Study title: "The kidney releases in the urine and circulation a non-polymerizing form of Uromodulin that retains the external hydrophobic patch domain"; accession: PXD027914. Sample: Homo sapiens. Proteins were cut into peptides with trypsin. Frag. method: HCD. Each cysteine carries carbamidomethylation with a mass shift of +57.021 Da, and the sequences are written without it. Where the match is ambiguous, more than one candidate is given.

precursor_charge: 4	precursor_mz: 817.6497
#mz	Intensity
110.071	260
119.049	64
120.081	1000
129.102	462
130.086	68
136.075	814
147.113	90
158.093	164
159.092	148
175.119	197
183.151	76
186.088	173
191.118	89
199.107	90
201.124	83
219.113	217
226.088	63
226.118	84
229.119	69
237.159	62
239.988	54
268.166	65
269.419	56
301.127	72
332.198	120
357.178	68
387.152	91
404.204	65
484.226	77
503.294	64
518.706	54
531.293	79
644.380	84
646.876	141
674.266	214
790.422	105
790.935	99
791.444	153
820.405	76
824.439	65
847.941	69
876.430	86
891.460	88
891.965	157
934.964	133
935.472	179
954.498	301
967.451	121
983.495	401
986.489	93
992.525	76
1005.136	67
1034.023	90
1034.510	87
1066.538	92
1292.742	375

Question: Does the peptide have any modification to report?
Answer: Yes, it has oxidation on M5 and deamidation on N15.

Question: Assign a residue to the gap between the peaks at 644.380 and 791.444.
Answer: gap=147.064; residue=phenylalanine (F); residue mass=147.068

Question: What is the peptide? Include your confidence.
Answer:
- FALLM[Oxidation]TNCYATPSSN[Deamidated]ATDPLKYFIIQDR, probability 95%

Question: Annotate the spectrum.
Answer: imm. F at 120.081; imm. Y at 136.075; y1-NH3 at 158.093; y1 at 175.119; a2 at 191.118; internal-TP at 199.107; b2 at 219.113; b3 at 332.198; internal-IQD at 357.178; internal-PSSN[Deamidated] at 387.152; y4 at 531.293; y5 at 644.380; y10(2+) at 646.876; y13(2+) at 790.422; y6 at 791.444; y14(2+) at 847.941; y15(2+) at 891.460; y15(2+) iso1 at 891.965; y16(2+) at 934.964; y16(2+) iso1 at 935.472; y7 at 954.498; b8 at 967.451; y17(2+) at 983.495; y18(2+) at 1034.023; y10 at 1292.742

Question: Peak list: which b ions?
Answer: b2, b3 and b8.

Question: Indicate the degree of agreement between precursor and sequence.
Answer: Theory gives m/z 817.6480; the error is then +2.1 ppm.

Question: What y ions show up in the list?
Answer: y1, y4, y5, y6, y7, y10, y13, y14, y15, y16, y17 and y18.

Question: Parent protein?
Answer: Uromodulin (UMOD, P07911), residues 499 to 526.